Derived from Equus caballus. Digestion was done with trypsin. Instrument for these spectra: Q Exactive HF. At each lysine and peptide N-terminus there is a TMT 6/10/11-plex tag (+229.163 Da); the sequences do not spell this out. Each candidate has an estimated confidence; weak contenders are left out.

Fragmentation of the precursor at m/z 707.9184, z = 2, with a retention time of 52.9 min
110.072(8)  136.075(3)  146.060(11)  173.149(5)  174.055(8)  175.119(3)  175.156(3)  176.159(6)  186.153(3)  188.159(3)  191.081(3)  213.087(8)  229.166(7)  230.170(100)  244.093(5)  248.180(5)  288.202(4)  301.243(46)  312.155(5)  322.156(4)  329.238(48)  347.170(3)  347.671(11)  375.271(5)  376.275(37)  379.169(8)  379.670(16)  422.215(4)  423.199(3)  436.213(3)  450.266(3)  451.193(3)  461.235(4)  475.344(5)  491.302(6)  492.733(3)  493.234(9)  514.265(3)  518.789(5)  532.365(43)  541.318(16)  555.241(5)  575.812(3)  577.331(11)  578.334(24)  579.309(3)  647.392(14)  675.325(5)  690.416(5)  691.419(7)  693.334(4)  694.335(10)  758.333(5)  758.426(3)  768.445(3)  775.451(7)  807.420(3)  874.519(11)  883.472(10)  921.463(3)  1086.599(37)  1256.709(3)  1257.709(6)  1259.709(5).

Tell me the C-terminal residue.
K (lysine).

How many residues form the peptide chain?
Residues: 9.

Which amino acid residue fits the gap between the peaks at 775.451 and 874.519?
Peak-to-peak difference 99.068; matches valine (V), residue mass 99.068.

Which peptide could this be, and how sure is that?
- VPDVQDGVK, probability 99%

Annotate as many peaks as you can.
PD internal = 213.087 | whole tag = 230.170 | QD internal = 244.093 | a1 = 301.243 | PDV internal = 312.155 | b1 = 329.238 | y1 = 376.275 | y2 = 475.344 | y3 = 532.365 | b3 = 541.318 | PDVQD internal = 555.241 | y4 = 647.392 | y5-17 = 758.426 | b5 = 768.445 | y5 = 775.451 | y6 = 874.519 | b6 = 883.472 | y8 = 1086.599

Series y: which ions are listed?
y1, y2, y3, y4, y5, y6 and y8.

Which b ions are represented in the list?
b1, b3, b5 and b6.